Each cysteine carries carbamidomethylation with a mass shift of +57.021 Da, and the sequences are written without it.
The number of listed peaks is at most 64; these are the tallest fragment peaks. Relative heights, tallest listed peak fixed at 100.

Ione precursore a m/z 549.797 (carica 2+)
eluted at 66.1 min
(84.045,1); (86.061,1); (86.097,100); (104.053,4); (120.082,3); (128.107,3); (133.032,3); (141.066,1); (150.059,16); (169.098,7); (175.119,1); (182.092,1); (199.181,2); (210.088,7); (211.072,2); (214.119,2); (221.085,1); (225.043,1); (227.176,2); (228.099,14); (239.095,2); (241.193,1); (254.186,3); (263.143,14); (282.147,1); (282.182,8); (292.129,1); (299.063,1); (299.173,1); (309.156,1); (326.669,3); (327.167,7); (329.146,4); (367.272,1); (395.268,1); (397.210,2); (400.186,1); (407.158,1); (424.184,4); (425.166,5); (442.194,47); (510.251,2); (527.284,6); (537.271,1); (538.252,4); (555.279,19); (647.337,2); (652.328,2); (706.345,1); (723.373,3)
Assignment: (ac)-ANVDIPAIIM
Confidence in the match: 80%
Lower-ranked matches: none
Measured neutral mass: 1097.579 Da
Peak annotations: {"y1+": 150.059, "y2+": 263.143, "b2+": 228.099, "b3+": 327.167, "b4+": 442.194, "b5+": 555.279, "b6+": 652.328, "b7+": 723.373, "b2-H2O+": 210.088, "b2-NH3+": 211.072, "b3-H2O+": 309.156, "b4-H2O+": 424.184, "b4-NH3+": 425.166, "b5-H2O+": 537.271, "b5-NH3+": 538.252, "b7-NH3+": 706.345, "a1+": 86.061, "a3+": 299.173, "a5+": 527.284, "PA internal": 169.098, "II-CO internal": 199.181, "NV internal": 214.119, "II internal": 227.176, "IPA internal": 282.182, "NVD internal": 329.146, "IPAI internal": 395.268, "DIPA internal": 397.210, "immonium L/I": 86.097, "immonium M": 104.053}

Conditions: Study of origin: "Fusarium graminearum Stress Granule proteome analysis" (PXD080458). Sample: Fusarium graminearum. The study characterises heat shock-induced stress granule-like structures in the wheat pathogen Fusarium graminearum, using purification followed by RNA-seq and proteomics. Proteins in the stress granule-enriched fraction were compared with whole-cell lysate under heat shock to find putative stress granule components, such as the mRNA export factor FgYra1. Sample details: extract: stress granule-enriched fraction. Proteolysis: trypsin. Data were collected on Q Exactive.